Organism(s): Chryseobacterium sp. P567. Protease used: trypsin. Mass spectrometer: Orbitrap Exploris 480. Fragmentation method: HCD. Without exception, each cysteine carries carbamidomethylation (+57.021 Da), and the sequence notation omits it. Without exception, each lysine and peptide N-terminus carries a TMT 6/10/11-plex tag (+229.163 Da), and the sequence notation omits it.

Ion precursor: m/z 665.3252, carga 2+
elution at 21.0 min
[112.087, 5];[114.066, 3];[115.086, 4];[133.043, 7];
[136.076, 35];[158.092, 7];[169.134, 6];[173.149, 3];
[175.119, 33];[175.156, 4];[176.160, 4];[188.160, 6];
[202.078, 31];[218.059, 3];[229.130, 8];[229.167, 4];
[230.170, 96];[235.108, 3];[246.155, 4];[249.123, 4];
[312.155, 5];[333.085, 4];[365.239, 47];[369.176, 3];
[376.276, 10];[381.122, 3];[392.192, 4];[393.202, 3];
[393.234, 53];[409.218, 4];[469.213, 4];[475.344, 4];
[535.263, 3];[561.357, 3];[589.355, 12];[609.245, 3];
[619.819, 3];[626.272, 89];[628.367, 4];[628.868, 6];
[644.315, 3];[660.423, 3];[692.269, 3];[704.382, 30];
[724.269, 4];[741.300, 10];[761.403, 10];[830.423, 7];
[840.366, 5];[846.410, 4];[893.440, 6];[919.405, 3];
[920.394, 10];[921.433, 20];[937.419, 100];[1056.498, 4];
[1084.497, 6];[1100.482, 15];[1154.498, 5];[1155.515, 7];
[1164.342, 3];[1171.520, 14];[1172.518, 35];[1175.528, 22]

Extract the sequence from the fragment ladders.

A neutral mass of 1328.636 Da follows from the precursor at m/z 665.3252 with charge 2+.

y series, read from the C-terminus, starting from water plus a proton (19.018):
y1 175.119: +156.101 = R
y2 246.155: +71.036 = A
y3 409.218: +163.063 = Y
y5 626.272: +217.054 = a gap that fits C(+57.02) + G (order open)
y6 741.300: +115.028 = D
y7 840.366: +99.066 = V
y8 937.419: +97.053 = P
What remains between the final y ion and the whole peptide (MH+)? 392.22 = Y with the terminal +229.16

The b series goes from the N-terminus, and its starting value is a proton (1.007):
b1 393.234: +392.227 = Y with the terminal +229.16
b3 589.355: +196.121 = a gap that fits P + V (order open)
b4 704.382: +115.027 = D
b5 761.403: +57.021 = G
b6 921.433: +160.030 = C(+57.02)
b7 1084.497: +163.064 = Y
From the final b ion to the whole peptide (MH+ minus water): 227.14 = a gap that fits A + R, or L/I + N, or Q + V (order open)

So the match is YPVDGCYAR, and its mass works out to 1328.639 Da.

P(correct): 99%
Peak assignments: y1 at 175.12 | y2 at 246.16 | y3 at 409.22 | y5 at 626.27 | y6 at 741.30 | y7 at 840.37 | y8 at 937.42 | y8 2+ at 469.21 | b1 at 393.23 | b3 at 589.36 | b4 at 704.38 | b5 at 761.40 | b6 at 921.43 | b7 at 1084.50 | y1-NH3 at 158.09 | y2-NH3 at 229.13 | y3-NH3 at 392.19 | y5-NH3 at 609.25 | y6-NH3 at 724.27 | y8-H2O at 919.41 | y8-NH3 at 920.39 | a1 at 365.24 | a3 at 561.36 | a6 at 893.44 | a7 at 1056.50 | int. GC at 218.06 | int. YA at 235.11 | int. PVD at 312.16 | int. DGC at 333.09 | int. PVDG at 369.18 | int. GCY at 381.12 | int. PVDGCY at 692.27 | imm R-NH3 at 112.09 | imm C(cam) at 133.04 | imm Y at 136.08 | tag ion at 230.17